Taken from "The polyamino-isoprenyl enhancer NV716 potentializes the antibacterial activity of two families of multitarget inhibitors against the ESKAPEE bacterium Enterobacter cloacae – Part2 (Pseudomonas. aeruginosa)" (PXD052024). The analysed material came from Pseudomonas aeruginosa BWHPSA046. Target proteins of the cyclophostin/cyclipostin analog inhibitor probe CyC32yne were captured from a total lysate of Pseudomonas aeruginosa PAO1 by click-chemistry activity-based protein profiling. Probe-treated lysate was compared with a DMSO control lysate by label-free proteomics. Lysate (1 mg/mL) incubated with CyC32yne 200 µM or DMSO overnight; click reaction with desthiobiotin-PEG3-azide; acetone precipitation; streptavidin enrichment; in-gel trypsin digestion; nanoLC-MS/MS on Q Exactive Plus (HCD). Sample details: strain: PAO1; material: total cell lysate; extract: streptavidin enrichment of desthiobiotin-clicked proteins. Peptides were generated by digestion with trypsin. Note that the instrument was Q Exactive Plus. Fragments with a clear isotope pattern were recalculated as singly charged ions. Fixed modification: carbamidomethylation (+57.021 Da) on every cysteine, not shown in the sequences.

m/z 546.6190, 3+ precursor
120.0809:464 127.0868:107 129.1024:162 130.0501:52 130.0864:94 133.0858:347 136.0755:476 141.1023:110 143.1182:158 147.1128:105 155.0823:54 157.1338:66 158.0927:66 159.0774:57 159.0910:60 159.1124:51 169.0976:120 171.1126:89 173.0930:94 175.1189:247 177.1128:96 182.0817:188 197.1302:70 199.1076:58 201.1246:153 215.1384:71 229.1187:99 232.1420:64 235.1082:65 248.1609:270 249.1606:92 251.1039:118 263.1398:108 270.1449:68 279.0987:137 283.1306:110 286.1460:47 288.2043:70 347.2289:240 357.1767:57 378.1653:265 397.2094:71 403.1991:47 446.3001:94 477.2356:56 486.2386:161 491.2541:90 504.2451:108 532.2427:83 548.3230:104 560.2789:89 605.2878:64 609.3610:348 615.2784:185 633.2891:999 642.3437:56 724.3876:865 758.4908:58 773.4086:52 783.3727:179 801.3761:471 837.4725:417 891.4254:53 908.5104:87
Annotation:
147.1128 y1 +K
248.1609 y2 +T
347.2289 y3 +V
446.3001 y4 +V
609.3610 y5 +Y
724.3876 y6 +D
837.4725 y7 +I
908.5104 y8 +A
199.1076 b2 +TP
270.1449 b3 +A
357.1767 b4 +S
504.2451 b5 +F
633.2891 b6 +E
801.3761 b8 +PA
129.1024 y1-H2O
130.0864 y1-NH3
215.1384 y4-NH3 2+
486.2386 b5-H2O
615.2784 b6-H2O
783.3727 b8-H2O
171.1126 a2
141.1023 int. PA-CO
159.0774 int. AS
169.0976 int. PA
201.1246 int. VT
229.1187 int. ID
235.1082 int. SF
251.1039 int. DY-CO
263.1398 int. YV
279.0987 int. DY
378.1653 int. DYV
397.2094 int. PAID
403.1991 int. PASF
477.2356 int. DYVV
532.2427 int. PASFE
120.0809 Imm-F
136.0755 Imm-Y
Leading candidate: TPASFEPAIDYVVTK - 99%
PTMs: none
Calculated monoisotopic mass: 1636.8348 Da
Precursor mass error: +0.2 ppm
Intensity explained: 74%
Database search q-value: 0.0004
Protein's organism: Pseudomonas aeruginosa
Residues whose order the peaks leave open: T1-P2